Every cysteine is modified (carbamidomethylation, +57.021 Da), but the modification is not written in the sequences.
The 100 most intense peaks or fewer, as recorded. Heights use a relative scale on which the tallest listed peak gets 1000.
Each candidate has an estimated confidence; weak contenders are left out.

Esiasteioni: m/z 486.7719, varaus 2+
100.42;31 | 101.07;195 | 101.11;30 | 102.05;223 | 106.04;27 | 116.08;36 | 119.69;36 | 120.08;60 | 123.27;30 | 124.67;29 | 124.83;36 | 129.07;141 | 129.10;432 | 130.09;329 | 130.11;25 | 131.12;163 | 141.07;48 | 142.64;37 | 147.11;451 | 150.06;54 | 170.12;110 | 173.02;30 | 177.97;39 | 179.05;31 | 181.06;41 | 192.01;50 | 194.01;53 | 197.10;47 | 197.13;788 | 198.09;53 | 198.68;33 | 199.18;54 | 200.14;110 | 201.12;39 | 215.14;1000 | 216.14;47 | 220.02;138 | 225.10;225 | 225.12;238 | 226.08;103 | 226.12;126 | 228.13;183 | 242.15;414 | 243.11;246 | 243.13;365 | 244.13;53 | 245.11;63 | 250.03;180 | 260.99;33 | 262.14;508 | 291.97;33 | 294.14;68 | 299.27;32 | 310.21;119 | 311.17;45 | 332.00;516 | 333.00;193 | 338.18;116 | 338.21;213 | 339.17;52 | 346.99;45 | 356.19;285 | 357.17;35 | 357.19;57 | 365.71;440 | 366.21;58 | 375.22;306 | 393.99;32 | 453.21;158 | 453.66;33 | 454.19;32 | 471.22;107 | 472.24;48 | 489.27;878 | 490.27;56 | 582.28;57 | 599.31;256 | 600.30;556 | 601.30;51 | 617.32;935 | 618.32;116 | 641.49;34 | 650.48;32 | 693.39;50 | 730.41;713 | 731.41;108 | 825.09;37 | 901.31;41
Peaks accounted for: 147.11 y1 +K, 262.14 y2 +D, 375.22 y3 +L, 489.27 y4 +N, 617.32 y5 +Q, 730.41 y6 +I, 365.71 y6(2+), 243.13 b2 +EL, 129.10 y1-18, 130.09 y1-17, 244.13 y2-18, 245.11 y2-17, 472.24 y4-17, 599.31 y5-18, 600.30 y5-17, 225.12 b2-18, 338.21 b3-18, 693.39 b6-18, 102.05 a1, 215.14 a2, 200.14 int(NL-28), 228.13 int(NL), 242.15 int(IQ), 243.11 int(QN), 356.19 int(IQN), 471.22 int(QNLD), 101.07 Q immonium, 101.11 K immonium, 130.11 y1-18 isotope, 216.14 a2 isotope, 357.19 int(IQN) isotope, 366.21 y6(2+) isotope, 490.27 y4 isotope, 601.30 y5-17 isotope, 618.32 y5 isotope, 731.41 y6 isotope
Proposed peptide: ELIQNLDK, probability 99%
Modified residues: none | Monoisotopic mass: 971.5288 Da | Mass error: +0.5 ppm | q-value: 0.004 | From protein: BMA-RME-1, isoform b (Bma-rme-1, A0A1I9G8A8) | Residues: 339-346 | Species: Brugia malayi | Measured neutral mass: 971.529 Da | Order not fixed by the main ion series: E1-L2

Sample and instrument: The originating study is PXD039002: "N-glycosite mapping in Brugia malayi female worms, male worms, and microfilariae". The sample comes from Brugia malayi. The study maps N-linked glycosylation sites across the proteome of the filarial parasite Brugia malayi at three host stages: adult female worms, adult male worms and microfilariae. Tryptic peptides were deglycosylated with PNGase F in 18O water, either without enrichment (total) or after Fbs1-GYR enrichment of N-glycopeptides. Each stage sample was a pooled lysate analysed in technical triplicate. The sample: material: whole worms; time: adult female; treatment: PNGase F deglycosylation in 18O water; extract: total tryptic peptides (no enrichment). The proteins had been digested by trypsin. For these measurements the instrument was Q Exactive and fragmentation was done by HCD.